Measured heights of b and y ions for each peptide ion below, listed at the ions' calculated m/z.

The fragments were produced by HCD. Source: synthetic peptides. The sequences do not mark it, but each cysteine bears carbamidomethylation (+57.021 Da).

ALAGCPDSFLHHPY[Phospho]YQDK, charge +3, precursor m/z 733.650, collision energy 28
147.113 12 y1
185.128 56 b2
256.166 15 b3
262.140 5 y2
313.187 4 b4
473.218 10 b5
757.827 14 y11++
815.340 11 y12++
863.867 100 y13++
893.344 33 y6
943.882 6 y14++
972.393 28 y15++
1007.911 33 y16++
1030.403 12 y7
1167.462 5 y8

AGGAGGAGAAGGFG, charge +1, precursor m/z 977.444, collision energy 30
129.066 4 b2
186.087 10 b3
223.108 11 y2
257.124 37 b4
280.129 15 y3
314.146 50 b5
337.151 19 y4
371.167 32 b6
408.188 22 y5
442.204 48 b7
479.225 10 y6
499.226 48 b8
536.246 27 y7
570.263 100 b9
607.283 12 y8
641.300 44 b10
664.305 12 y9
698.322 24 b11
721.326 19 y10
755.343 19 b12
902.411 11 b13

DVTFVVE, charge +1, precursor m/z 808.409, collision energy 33
148.060 7 y1
215.103 36 b2
247.129 16 y2
316.150 100 b3
463.219 80 b4
562.287 33 b5
661.356 3 b6

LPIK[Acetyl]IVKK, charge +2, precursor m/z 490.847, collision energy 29
147.113 9 y1
211.144 7 b2
275.208 4 y2
374.276 2 y3
385.779 4 y6++
434.305 100 y7++
487.360 4 y4
494.334 8 b4
607.418 5 b5
657.466 12 y5
706.486 5 b6
770.550 15 y6
834.581 3 b7
867.603 15 y7

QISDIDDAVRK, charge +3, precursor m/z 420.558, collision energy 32
147.113 1 y1
237.163 4 y4++
242.150 5 b2
294.677 2 y5++
303.214 3 y2
352.190 6 y6++
402.282 4 y3
408.732 55 y7++
444.209 5 b4
466.246 43 y8++
473.319 10 y4
509.762 100 y9++
557.280 3 b10++
566.304 2 y10++
588.346 4 y5
703.373 4 y6
816.457 39 y7
931.484 10 y8
1018.516 5 y9

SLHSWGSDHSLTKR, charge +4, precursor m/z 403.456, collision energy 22
175.119 7 y1
201.123 8 b2
247.817 4 y6+++
286.159 2 y7+++
302.692 5 y5++
303.214 2 y2
306.150 15 b5++
315.170 10 y8+++
334.177 13 y9+++
334.661 3 b6++
336.483 2 b9+++
338.182 8 b3
365.493 2 b10+++
371.222 20 y6++
396.204 3 y10+++
404.262 6 y3
425.214 10 b4
428.735 18 y7++
435.691 2 b8++
470.901 80 y12+++
472.251 37 y8++
500.762 100 y9++
504.220 2 b9++
508.595 32 y13+++
517.346 5 y4
547.736 2 b10++
593.802 5 y10++
604.378 10 y5
611.294 2 b5
637.318 10 y11++
668.315 2 b6

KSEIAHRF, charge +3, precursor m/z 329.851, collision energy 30
166.086 3 y1
216.134 2 b2
230.127 24 y3++
265.645 14 y4++
322.187 40 y2
345.177 9 b3
386.709 5 y6++
430.225 11 y7++
459.246 60 y3
530.283 100 y4
643.367 42 y5
772.410 3 y6